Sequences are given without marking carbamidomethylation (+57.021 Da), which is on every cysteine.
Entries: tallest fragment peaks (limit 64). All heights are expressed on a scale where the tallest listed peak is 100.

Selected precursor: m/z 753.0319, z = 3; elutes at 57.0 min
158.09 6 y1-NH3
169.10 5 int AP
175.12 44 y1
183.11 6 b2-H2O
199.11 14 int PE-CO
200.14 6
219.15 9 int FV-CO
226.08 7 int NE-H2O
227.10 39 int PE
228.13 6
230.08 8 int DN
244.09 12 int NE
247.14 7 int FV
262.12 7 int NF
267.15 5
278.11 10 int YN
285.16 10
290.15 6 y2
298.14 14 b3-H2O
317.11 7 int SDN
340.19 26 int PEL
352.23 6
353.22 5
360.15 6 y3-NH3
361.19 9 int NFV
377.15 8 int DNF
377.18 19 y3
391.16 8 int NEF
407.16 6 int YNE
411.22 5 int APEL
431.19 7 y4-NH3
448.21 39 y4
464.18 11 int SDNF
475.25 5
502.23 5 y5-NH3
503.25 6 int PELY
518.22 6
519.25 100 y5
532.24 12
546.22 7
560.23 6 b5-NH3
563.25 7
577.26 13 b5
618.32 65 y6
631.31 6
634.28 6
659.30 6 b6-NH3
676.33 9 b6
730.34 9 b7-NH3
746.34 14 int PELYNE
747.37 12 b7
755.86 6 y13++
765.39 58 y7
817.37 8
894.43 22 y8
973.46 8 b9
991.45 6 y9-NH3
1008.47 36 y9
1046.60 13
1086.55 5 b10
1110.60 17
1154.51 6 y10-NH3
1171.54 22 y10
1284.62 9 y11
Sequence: LSDNFVAPELYNEFVAASDR
Probability correct: 0.99
Runners-up: n/a
PTMs: none | Formula: C101H149N25O34 | Explained intensity: 86% | Backbone bonds with an ion: 14 of 19 | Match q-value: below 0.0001 | Protein match: Methionine--tRNA ligase (metG, B6EIY5) | Protein positions: 408-427 | Protein's organism: Aliivibrio salmonicida | Stretches of unproven order: L1-F5, P8-E9

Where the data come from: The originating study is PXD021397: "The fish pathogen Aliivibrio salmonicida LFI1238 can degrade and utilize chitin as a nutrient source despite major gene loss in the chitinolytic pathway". The sample is from Aliivibrio salmonicida LFI1238. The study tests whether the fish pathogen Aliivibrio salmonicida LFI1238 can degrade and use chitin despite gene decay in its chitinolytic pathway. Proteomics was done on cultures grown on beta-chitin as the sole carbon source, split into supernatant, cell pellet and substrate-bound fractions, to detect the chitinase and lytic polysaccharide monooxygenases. Sample details: strain: LFI1238; medium: minimal medium with 1% beta-chitin as sole carbon source; time: mid-exponential phase. Digestion of the proteins employed trypsin. Data were collected with HCD fragmentation on Q Exactive.